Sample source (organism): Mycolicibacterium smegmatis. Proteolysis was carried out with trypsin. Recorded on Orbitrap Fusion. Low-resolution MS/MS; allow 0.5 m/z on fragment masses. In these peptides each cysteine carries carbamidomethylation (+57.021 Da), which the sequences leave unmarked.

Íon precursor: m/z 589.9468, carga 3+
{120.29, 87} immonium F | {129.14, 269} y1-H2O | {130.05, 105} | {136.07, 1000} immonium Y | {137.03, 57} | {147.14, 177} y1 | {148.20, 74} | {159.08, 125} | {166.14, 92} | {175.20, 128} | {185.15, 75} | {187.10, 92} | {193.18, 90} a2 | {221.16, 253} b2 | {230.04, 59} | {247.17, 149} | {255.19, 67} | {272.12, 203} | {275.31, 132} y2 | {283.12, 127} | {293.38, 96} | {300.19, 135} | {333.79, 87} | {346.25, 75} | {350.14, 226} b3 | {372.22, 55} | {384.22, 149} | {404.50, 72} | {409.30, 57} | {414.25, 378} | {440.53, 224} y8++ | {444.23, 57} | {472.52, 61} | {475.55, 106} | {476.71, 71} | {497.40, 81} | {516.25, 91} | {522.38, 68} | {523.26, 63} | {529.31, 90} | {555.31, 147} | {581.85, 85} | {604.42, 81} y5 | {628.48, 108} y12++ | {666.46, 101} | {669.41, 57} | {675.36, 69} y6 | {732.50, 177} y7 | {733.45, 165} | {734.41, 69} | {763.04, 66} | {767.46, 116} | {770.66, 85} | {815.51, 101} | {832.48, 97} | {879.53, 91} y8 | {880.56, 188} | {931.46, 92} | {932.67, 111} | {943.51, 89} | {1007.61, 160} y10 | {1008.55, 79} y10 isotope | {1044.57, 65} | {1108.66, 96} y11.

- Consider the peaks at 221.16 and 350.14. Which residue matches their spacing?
  For a gap of 128.98, the match is glutamate (E), with residue mass 129.04.

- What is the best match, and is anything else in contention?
  YGEYFTGAM(ox)GAESIKK
Confidence: high

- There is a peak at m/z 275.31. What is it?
  The peak at m/z 275.31 comes from y2, that is, the last 2 residues (KK), charge 1+.

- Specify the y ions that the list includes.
  y1, y2, y5, y6, y7, y8, y10, y11 and y12.

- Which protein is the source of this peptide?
  DNA-directed RNA polymerase subunit beta' (rpoC, A0QS66), residues 248 to 263.